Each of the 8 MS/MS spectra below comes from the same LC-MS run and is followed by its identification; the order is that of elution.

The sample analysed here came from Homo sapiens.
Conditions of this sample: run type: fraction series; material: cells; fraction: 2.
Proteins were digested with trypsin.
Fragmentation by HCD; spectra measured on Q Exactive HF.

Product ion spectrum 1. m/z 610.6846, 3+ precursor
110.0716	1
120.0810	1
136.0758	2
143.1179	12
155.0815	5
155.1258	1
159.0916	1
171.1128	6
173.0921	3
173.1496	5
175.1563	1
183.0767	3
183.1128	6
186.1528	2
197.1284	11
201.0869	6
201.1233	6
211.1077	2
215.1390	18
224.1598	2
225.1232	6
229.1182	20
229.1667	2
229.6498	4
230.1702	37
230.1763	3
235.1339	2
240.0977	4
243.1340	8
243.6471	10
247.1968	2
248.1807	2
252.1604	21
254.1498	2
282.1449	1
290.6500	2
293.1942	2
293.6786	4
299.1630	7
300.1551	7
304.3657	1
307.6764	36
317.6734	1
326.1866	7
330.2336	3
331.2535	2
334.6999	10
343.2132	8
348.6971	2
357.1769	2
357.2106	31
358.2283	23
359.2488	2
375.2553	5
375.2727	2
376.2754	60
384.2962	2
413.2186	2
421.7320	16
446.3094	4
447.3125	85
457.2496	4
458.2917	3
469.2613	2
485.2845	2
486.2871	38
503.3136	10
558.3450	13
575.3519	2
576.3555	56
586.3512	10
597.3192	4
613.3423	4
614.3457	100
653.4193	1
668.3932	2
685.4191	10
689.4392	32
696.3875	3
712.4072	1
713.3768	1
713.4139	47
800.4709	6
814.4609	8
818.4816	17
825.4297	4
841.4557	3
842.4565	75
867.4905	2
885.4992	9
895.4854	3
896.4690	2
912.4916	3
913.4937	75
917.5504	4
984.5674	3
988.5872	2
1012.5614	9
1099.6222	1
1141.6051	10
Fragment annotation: 376.2754 = y_1 +K[TMT6plex], 447.3125 = y_2 +A, 224.1598 = y_2^2, 576.3555 = y_3 +E, 689.4392 = y_4 +L, 818.4816 = y_5 +E, 917.5504 = y_6 +V, 988.5872 = y_7 +A, 358.2283 = b_1 +[TMT6plex]-Q, 486.2871 = b_2 +Q, 614.3457 = b_3 +Q, 713.4139 = b_4 +V, 842.4565 = b_5 +E, 913.4937 = b_6 +A, 1012.5614 = b_7 +V, 1141.6051 = b_8 +E, 359.2488 = y_1-17, 558.3450 = y_3-18, 800.4709 = y_5-18, 1099.6222 = y_8-18, 469.2613 = b_2-17, 597.3192 = b_3-17, 696.3875 = b_4-17, 825.4297 = b_5-17, 895.4854 = b_6-18, 896.4690 = b_6-17, 330.2336 = a_1, 458.2917 = a_2, 586.3512 = a_3, 685.4191 = a_4, 814.4609 = a_5, 885.4992 = a_6, 984.5674 = a_7, 143.1179 = int. AV-28, 171.1128 = int. AV, 173.0921 = int. EA-28, 183.0767 = int. EA-18, 201.0869 = int. EA, 201.1233 = int. VE-28, 211.1077 = int. VE-18, 215.1390 = int. EL-28, 225.1232 = int. EL-18, 229.1182 = int. VE, 243.1340 = int. EL, 282.1449 = int. VEA-18, 300.1551 = int. VEA, 357.1769 = int. QVE, 230.1702 = tag ion
Peptide: [TMT6plex]-QQQVEAVELEAK[TMT6plex] (firm, 99%)
Modified residues: a TMT 6/10/11-plex tag on the N-terminus and a TMT 6/10/11-plex tag on K12
Precursor error: +1.1 ppm
Measured neutral mass: 1829.032 Da

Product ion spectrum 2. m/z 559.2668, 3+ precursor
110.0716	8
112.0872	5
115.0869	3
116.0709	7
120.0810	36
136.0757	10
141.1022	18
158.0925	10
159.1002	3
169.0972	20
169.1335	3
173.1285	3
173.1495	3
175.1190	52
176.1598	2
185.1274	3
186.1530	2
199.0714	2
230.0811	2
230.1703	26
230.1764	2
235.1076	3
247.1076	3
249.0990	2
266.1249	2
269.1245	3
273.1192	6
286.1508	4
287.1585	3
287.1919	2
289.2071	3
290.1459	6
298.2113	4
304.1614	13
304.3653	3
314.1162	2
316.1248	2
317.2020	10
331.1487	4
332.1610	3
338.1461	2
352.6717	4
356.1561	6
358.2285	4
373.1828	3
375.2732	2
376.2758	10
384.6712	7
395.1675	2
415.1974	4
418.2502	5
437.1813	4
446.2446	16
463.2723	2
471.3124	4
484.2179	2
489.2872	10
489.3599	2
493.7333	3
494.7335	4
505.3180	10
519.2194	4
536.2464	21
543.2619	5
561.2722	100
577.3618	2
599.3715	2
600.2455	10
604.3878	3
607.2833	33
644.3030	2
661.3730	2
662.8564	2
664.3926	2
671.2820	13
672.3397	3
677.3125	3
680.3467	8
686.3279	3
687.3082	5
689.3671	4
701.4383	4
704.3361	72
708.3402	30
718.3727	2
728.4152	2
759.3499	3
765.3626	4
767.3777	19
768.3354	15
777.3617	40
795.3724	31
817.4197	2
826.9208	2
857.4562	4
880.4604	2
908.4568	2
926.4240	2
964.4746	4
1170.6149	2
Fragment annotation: 175.1190 = y_1 +R, 290.1459 = y_2 +D, 437.1813 = y_3 +M[Oxidation], 600.2455 = y_4 +Y, 671.2820 = y_5 +A, 768.3354 = y_6 +P, 384.6712 = y_6^2, 317.2020 = b_1 +[TMT6plex]-S, 446.2446 = b_2 +E, 561.2722 = b_3 +D, 708.3402 = b_4 +F, 795.3724 = b_5 +S, 908.4568 = b_6 +L, 158.0925 = y_1-17, 273.1192 = y_2-17, 373.1828 = y_3-64, 536.2464 = y_4-64, 607.2833 = y_5-64, 704.3361 = y_6-64, 352.6717 = y_6-64^2, 817.4197 = y_7-64, 543.2619 = b_3-18, 777.3617 = b_5-18, 289.2071 = a_1, 418.2502 = a_2, 680.3467 = a_4, 767.3777 = a_5, 880.4604 = a_6, 141.1022 = int. PA-28, 169.0972 = int. PA, 235.1076 = int. FS, 332.1610 = int. PAY, 112.0872 = imm. R-17, 120.0810 = imm. F, 136.0757 = imm. Y, 230.1703 = tag ion
Peptide: [TMT6plex]-SEDFSLPAYM[Oxidation]DR (firm, 99%)
Modified residues: a TMT 6/10/11-plex tag on the N-terminus and oxidation on M10
Precursor error: +1.4 ppm
Measured neutral mass: 1674.779 Da

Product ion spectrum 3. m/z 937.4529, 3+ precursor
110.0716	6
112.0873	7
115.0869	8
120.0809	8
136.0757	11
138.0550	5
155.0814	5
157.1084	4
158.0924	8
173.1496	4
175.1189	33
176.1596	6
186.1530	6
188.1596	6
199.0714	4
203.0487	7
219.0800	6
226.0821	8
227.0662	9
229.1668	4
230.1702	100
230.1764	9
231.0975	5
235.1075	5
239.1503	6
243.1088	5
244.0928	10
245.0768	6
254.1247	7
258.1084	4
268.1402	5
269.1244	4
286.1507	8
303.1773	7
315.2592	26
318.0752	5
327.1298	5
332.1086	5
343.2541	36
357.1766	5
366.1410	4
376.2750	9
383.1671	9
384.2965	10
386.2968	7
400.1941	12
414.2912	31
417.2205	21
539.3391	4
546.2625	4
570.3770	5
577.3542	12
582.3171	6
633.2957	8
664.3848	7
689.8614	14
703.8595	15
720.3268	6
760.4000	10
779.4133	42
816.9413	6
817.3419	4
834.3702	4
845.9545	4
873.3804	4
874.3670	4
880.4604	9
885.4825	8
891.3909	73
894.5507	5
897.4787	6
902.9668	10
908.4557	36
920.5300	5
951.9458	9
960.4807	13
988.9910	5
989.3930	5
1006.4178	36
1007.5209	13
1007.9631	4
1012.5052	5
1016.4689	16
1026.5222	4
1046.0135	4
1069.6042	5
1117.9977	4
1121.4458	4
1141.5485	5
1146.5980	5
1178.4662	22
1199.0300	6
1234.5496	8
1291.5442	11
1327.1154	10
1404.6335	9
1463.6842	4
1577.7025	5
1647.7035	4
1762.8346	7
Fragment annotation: 175.1189 = y_1 +R, 303.1773 = y_2 +Q, 417.2205 = y_3 +N, 546.2625 = y_4 +E, 633.2957 = y_5 +S, 720.3268 = y_6 +S, 834.3702 = y_7 +N, 891.3909 = y_8 +G, 1006.4178 = y_9 +D, 1121.4458 = y_10 +D, 1178.4662 = y_11 +G, 1291.5442 = y_12 +L, 1404.6335 = y_13 +L, 951.9458 = y_17^2, 1016.4689 = y_18^2 +E, 1199.0300 = y_21^2 +YSD, 1234.5496 = y_22^2 +A, 343.2541 = b_1 +[TMT6plex]-I, 414.2912 = b_2 +A, 577.3542 = b_3 +Y, 664.3848 = b_4 +S, 779.4133 = b_5 +D, 908.4557 = b_6 +E, 1007.5209 = b_7 +V, 582.3171 = b_8^2 +R, 703.8595 = b_10^2 +NE, 760.4000 = b_11^2 +L, 816.9413 = b_12^2 +L, 902.9668 = b_14^2 +GD, 960.4807 = b_15^2 +D, 988.9910 = b_16^2 +G, 1046.0135 = b_17^2 +N, 157.1084 = y_1-18, 158.0924 = y_1-17, 286.1507 = y_2-17, 400.1941 = y_3-17, 817.3419 = y_7-17, 873.3804 = y_8-18, 874.3670 = y_8-17, 989.3930 = y_9-17, 1007.9631 = y_18-17^2, 1146.5980 = b_8-17, 315.2592 = a_1, 386.2968 = a_2, 880.4604 = a_6, 226.0821 = int. NE-18, 227.0662 = int. DE-18, 235.1075 = int. AY, 243.1088 = int. NQ, 244.0928 = int. NE, 245.0768 = int. DE, 332.1086 = int. SDE, 357.1766 = int. NEL, 112.0873 = imm. R-17, 136.0757 = imm. Y, 230.1702 = tag ion
Peptide: [TMT6plex]-IAYSDEVRNELLGDDGNSSENQR (firm, 99%)
Modified residues: a TMT 6/10/11-plex tag on the N-terminus
Precursor error: +1.8 ppm
Measured neutral mass: 2809.337 Da

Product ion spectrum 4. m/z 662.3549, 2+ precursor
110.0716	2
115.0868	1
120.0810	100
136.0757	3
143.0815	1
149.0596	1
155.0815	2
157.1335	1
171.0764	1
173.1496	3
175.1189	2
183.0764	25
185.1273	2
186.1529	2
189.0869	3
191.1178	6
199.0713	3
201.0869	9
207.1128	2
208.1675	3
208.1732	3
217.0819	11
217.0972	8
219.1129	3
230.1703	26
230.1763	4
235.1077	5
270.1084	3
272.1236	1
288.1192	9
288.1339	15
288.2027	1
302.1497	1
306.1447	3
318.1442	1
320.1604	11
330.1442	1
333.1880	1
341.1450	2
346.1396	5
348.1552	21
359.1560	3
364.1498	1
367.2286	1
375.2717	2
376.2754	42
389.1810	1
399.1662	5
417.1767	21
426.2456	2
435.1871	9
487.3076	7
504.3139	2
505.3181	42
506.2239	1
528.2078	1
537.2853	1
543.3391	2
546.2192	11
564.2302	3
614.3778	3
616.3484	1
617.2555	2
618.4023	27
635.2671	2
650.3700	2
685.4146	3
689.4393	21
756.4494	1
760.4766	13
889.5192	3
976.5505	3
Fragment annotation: 376.2754 = y_1 +K[TMT6plex], 505.3181 = y_2 +E, 618.4023 = y_3 +L, 689.4393 = y_4 +A, 760.4766 = y_5 +A, 889.5192 = y_6 +E, 976.5505 = y_7 +S, 201.0869 = b_2 +[Acetyl]-SA, 348.1552 = b_3 +F, 435.1871 = b_4 +S, 564.2302 = b_5 +E, 635.2671 = b_6 +A, 487.3076 = y_2-18, 183.0764 = b_2-18, 330.1442 = b_3-18, 417.1767 = b_4-18, 546.2192 = b_5-18, 617.2555 = b_6-18, 320.1604 = a_3, 115.0868 = int. AA-28, 143.0815 = int. AA, 157.1335 = int. AL-28, 185.1273 = int. AL, 189.0869 = int. SE-28, 191.1178 = int. AF-28, 199.0713 = int. SE-18, 207.1128 = int. FS-28, 217.0819 = int. SE, 217.0972 = int. FS-18, 219.1129 = int. AF, 235.1077 = int. FS, 270.1084 = int. SEA-18, 272.1236 = int. EAA, 288.1192 = int. SEA, 288.1339 = int. AFS-18, 306.1447 = int. AFS, 346.1396 = int. FSE-18, 359.1560 = int. SEAA, 364.1498 = int. FSE, 120.0810 = imm. F, 230.1703 = tag ion
Peptide: [Acetyl]-SAFSEAALEK[TMT6plex] (firm, 99%)
Modified residues: acetylation on the N-terminus and a TMT 6/10/11-plex tag on K10
Precursor error: +2.4 ppm
Measured neutral mass: 1322.695 Da

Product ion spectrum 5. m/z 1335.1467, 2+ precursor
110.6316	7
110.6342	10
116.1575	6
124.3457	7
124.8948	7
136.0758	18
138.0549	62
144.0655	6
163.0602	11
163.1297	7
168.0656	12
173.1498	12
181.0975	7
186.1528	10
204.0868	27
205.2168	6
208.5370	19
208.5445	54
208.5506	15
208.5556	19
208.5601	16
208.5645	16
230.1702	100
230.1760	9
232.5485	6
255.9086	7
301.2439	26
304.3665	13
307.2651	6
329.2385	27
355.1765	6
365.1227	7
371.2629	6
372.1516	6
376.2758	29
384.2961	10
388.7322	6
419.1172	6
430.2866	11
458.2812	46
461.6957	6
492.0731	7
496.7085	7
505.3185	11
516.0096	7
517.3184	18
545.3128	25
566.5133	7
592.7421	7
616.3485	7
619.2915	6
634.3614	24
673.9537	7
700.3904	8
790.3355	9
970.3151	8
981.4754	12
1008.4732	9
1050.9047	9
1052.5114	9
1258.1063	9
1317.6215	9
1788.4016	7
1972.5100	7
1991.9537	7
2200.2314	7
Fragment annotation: 376.2758 = y_1 +K[TMT6plex], 505.3185 = y_2 +E, 634.3614 = y_3 +E, 981.4754 = y_6 +MTD, 1052.5114 = y_7 +A, 329.2385 = b_1 +[TMT6plex]-V, 458.2812 = b_2 +E, 545.3128 = b_3 +S, 616.3485 = y_3-18, 1317.6215 = b_10-17, 301.2439 = a_1, 430.2866 = a_2, 517.3184 = a_3, 355.1765 = int. PWA, 372.1516 = int. QQD, 136.0758 = imm. Y, 230.1702 = tag ion
Peptide: [TMT6plex]-VESPGTYQQDPWAMTDEEK[TMT6plex] (good, 90%)
Modified residues: a TMT 6/10/11-plex tag on the N-terminus and a TMT 6/10/11-plex tag on K19
Precursor error: +2.1 ppm
Measured neutral mass: 2668.279 Da

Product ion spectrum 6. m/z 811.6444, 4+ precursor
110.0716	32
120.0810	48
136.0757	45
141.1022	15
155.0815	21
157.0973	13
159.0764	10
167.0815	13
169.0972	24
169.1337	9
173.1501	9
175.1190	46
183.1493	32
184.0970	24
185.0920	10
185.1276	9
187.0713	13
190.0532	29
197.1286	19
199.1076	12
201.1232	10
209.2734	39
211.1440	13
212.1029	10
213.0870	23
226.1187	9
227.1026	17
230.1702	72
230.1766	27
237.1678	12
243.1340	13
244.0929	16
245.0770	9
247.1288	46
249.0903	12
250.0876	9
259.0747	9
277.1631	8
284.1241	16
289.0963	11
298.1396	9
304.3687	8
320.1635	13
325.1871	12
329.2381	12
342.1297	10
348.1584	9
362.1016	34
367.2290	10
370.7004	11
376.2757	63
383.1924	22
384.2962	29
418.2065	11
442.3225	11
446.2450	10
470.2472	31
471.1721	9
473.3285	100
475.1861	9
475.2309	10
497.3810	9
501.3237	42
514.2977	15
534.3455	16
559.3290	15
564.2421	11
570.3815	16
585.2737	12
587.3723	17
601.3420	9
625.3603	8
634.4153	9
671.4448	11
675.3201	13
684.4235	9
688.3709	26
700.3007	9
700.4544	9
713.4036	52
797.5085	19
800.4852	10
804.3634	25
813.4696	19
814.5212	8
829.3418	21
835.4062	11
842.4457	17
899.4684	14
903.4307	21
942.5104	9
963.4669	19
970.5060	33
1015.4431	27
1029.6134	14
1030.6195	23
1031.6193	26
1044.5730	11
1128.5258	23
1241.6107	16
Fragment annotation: 175.1190 = y_1 +R, 470.2472 = y_4 +TGH, 585.2737 = y_5 +D, 700.3007 = y_6 +D, 829.3418 = y_7 +E, 1015.4431 = y_9 +SV, 1128.5258 = y_10 +L, 1241.6107 = y_11 +I, 501.3237 = b_3 +[TMT6plex]-LGT, 713.4036 = b_5 +PD, 842.4457 = b_6 +E, 970.5060 = b_7 +Q, 473.3285 = a_3, 942.5104 = a_7, 342.1297 = int. PDE, 110.0716 = imm. H, 230.1702 = tag ion
Peptide: [TMT6plex]-LGTPDEQLEM[Oxidation]ANC[Carbamidomethyl]QAVILSVEDDTGHR (good, 90%)
Modified residues: a TMT 6/10/11-plex tag on the N-terminus, oxidation on M10 and carbamidomethylation on C13
Precursor error: +3.0 ppm
Measured neutral mass: 3242.548 Da

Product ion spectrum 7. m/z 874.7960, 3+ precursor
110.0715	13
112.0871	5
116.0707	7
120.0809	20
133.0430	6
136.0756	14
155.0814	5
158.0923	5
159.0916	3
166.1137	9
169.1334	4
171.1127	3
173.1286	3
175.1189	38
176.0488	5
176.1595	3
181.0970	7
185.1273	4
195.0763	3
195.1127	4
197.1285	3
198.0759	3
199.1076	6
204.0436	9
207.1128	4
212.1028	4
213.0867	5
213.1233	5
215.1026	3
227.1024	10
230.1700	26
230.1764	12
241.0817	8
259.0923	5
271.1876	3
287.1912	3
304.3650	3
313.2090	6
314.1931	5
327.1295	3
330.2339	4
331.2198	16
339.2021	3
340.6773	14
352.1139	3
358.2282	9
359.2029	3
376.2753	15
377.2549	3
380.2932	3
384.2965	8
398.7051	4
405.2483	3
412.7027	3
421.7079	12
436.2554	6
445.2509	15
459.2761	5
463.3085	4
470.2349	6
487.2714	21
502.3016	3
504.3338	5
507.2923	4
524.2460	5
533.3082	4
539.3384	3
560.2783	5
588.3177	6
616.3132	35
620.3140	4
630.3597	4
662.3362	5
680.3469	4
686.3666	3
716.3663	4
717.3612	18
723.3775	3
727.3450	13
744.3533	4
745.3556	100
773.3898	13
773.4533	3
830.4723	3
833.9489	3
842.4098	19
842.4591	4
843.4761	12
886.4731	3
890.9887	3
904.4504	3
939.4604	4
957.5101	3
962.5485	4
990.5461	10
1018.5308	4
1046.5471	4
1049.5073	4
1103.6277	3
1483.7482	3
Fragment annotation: 175.1189 = y_1 +R, 331.2198 = y_2 +R, 166.1137 = y_2^2, 680.3469 = y_5 +SFD, 340.6773 = y_5^2, 842.4591 = y_15^2, 890.9887 = y_16^2 +P, 287.1912 = b_1 +[TMT6plex]-G, 358.2282 = b_2 +A, 487.2714 = b_3 +E, 616.3132 = b_4 +E, 745.3556 = b_5 +E, 842.4098 = b_6 +P, 939.4604 = b_7 +P, 158.0923 = y_1-17, 313.2090 = y_2-18, 314.1931 = y_2-17, 662.3362 = y_5-18, 833.9489 = y_15-17^2, 727.3450 = b_5-18, 330.2339 = a_2, 459.2761 = a_3, 588.3177 = a_4, 717.3612 = a_5, 171.1127 = int. AV, 195.1127 = int. PP, 199.1076 = int. EP-28, 227.1024 = int. EP, 241.0817 = int. EE-18, 259.0923 = int. EE, 339.2021 = int. PLQ, 405.2483 = int. PPPL, 436.2554 = int. PPLQ, 502.3016 = int. PPPPL, 507.2923 = int. PPLQA, 533.3082 = int. PPPLQ, 630.3597 = int. PPPPLQ, 112.0871 = imm. R-17, 120.0809 = imm. F, 230.1700 = tag ion
Peptide: [TMT6plex]-GAEEEPPPPLQAVLVADSFDRR (good, 90%)
Modified residues: a TMT 6/10/11-plex tag on the N-terminus
Precursor error: +0.4 ppm
Measured neutral mass: 2621.366 Da

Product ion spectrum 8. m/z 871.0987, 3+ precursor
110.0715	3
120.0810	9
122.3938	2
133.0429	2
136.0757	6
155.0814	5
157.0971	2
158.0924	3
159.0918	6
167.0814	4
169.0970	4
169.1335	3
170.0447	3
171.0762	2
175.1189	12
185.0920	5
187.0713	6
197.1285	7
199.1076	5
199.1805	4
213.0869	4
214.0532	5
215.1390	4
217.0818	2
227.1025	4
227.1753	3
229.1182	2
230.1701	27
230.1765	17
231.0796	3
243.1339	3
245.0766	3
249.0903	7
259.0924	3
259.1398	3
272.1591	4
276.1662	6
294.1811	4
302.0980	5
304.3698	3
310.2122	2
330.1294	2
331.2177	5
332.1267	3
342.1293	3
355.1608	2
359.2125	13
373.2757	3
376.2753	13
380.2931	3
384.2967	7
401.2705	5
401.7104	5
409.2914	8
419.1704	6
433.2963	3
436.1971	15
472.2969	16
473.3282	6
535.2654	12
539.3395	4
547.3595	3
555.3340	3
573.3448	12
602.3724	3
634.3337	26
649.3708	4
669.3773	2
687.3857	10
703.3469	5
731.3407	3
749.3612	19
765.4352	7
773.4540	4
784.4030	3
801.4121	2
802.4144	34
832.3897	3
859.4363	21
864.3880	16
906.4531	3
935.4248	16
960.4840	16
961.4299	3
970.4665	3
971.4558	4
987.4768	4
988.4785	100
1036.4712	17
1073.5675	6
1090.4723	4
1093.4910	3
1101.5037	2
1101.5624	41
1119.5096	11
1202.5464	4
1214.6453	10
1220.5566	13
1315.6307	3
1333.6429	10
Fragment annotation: 175.1189 = y_1 +R, 276.1662 = y_2 +T, 436.1971 = y_3 +C[Carbamidomethyl], 535.2654 = y_4 +V, 634.3337 = y_5 +V, 749.3612 = y_6 +D, 864.3880 = y_7 +D, 935.4248 = y_8 +A, 1036.4712 = y_9 +T, 359.2125 = b_1 +[TMT6plex]-E, 472.2969 = b_2 +L, 573.3448 = b_3 +T, 687.3857 = b_4 +N, 802.4144 = b_5 +D, 859.4363 = b_6 +G, 988.4785 = b_7 +E, 1101.5624 = b_8 +L, 1214.6453 = b_9 +I, 158.0924 = y_1-17, 259.1398 = y_2-17, 419.1704 = y_3-17, 1119.5096 = y_10-64, 1220.5566 = y_11-64, 1333.6429 = y_12-64, 555.3340 = b_3-18, 669.3773 = b_4-18, 784.4030 = b_5-18, 970.4665 = b_7-18, 971.4558 = b_7-17, 331.2177 = a_1, 960.4840 = a_7, 1073.5675 = a_8, 187.0713 = int. GE, 197.1285 = int. LT-18, 199.1805 = int. LI-28, 215.1390 = int. LT, 227.1753 = int. LI, 231.0796 = int. TM[Oxidation]-18, 243.1339 = int. EL, 249.0903 = int. TM[Oxidation], 302.0980 = int. DGE, 330.1294 = int. DDV, 133.0429 = imm. C(cam), 230.1701 = tag ion
Peptide: [TMT6plex]-ELTNDGELILTM[Oxidation]TADDVVC[Carbamidomethyl]TR (firm, 99%)
Modified residues: a TMT 6/10/11-plex tag on the N-terminus, oxidation on M12 and carbamidomethylation on C19
Precursor error: +0.9 ppm
Measured neutral mass: 2610.274 Da